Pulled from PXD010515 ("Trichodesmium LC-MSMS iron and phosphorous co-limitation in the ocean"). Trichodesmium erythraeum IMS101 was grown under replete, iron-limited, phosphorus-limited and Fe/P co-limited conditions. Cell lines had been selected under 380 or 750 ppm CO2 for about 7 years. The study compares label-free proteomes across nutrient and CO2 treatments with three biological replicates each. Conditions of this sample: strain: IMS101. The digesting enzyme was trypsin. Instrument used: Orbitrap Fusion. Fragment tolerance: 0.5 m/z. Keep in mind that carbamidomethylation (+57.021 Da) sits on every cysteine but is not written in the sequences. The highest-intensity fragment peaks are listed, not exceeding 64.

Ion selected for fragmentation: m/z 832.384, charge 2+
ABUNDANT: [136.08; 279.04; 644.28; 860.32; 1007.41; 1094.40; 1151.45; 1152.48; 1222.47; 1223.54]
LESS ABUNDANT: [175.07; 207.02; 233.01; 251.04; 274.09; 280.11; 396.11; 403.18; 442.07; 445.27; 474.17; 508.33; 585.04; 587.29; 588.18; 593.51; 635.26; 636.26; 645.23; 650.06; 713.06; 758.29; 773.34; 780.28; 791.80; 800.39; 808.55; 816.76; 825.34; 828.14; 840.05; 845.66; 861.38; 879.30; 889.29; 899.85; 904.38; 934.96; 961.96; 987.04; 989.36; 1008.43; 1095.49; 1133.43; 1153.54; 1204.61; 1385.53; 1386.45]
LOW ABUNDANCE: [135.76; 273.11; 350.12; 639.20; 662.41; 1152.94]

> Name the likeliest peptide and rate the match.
{"YDYAGSFSEGLAEVR": "99%"}

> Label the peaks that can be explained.
175.07  y1 +R
274.09  y2 +V
403.18  y3 +E
474.17  y4 +A
587.29  y5 +L
644.28  y6 +G
773.34  y7 +E
860.32  y8 +S
1007.41  y9 +F
1094.40  y10 +S
1151.45  y11 +G
1222.47  y12 +A
1385.53  y13 +Y
279.04  b2 +YD
442.07  b3 +Y
1133.43  y11-H2O
639.20  b6-H2O
251.04  a2
861.38  y8 M+1
1008.43  y9 M+1
1095.49  y10 M+1
1152.48  y11 M+1
1223.54  y12 M+1
1386.45  y13 M+1

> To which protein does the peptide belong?
KWG Leptospira (Tery_2057, Q113M6), residues 288 to 302.